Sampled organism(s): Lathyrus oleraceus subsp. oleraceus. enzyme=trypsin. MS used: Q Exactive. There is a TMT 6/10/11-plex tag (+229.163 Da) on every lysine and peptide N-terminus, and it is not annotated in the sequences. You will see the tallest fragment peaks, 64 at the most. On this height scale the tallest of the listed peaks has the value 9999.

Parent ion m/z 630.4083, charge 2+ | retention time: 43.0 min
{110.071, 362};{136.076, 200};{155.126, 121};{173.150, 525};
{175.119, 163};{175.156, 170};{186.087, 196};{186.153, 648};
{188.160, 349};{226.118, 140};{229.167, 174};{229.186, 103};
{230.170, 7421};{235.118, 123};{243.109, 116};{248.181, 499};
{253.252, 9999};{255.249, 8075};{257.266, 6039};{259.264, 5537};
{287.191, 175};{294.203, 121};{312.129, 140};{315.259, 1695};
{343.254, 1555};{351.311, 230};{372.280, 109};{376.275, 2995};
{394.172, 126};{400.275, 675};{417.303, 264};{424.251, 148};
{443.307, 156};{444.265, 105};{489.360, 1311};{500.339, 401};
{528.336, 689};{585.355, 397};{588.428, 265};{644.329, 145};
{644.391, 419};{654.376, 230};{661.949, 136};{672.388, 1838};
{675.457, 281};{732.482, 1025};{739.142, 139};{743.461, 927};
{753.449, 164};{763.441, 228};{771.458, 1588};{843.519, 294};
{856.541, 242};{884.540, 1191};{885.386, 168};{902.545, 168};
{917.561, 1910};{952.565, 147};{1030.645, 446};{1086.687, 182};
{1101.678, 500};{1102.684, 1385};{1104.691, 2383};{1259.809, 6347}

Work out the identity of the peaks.
y1 +K (376.28), y2 +I (489.36), y3 +V (588.43), y4 +S (675.46), y5 +G (732.48), y7 +GQ (917.56), b1 +I (343.25), b2 +G (400.28), b3 +Q (528.34), b4 +G (585.36), b5 +S (672.39), b6 +V (771.46), b7 +I (884.54), y6-NH3 (843.52), b5-H2O (654.38), b6-H2O (753.45), a1 (315.26), a2 (372.28), a3 (500.34), a5 (644.39), a6 (743.46), a7 (856.54), precursor (1259.81), internal GQG (243.11), whole tag (230.17)

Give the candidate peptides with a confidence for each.
IGQGSVIK
Reliability: 0.99

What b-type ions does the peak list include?
b1, b2, b3, b4, b5, b6 and b7.